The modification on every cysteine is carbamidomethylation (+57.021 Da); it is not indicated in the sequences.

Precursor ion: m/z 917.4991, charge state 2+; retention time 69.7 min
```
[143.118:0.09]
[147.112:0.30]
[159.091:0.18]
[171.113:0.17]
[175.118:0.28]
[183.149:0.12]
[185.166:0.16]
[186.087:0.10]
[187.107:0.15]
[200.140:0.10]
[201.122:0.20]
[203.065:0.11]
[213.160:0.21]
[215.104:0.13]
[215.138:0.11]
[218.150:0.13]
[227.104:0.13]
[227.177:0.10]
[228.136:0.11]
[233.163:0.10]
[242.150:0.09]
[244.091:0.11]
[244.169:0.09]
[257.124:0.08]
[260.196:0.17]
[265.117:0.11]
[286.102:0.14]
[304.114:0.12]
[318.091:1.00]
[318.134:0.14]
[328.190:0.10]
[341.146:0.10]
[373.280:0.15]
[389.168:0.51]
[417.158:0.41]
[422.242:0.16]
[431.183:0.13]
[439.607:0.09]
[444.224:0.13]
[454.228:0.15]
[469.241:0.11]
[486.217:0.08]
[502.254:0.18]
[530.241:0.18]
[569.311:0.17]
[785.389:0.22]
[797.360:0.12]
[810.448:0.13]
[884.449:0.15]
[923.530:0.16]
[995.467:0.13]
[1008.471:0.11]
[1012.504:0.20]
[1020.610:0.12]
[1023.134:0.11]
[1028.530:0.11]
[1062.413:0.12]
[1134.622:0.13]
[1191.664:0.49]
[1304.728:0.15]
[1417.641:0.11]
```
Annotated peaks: 147.112 -> y1+, 203.065 -> b2+, 260.196 -> y2+, 318.091 -> b3+, 373.280 -> y3+, 417.158 -> b4+, 530.241 -> b5+, 797.360 -> b8-NH3+, 1020.610 -> y9+, 1191.664 -> y11+, 1304.728 -> y12+
Putative IDs:
1. SDDVLLGNSVNFTVILK (99%)
Modifications: none
Elemental formula: C82H136N20O27
Calculated monoisotopic mass: 1832.9884 Da
Matched intensity: 31%
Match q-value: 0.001
Organism: Homo sapiens
Neutral mass: 1832.984 Da

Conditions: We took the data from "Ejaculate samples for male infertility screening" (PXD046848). Species sampled: Homo sapiens. Conditions of this sample: material: spermatozoa; clinical group: healthy normozoospermic fertile. Protease: trypsin. What were the spectra measured on? Q Exactive HF.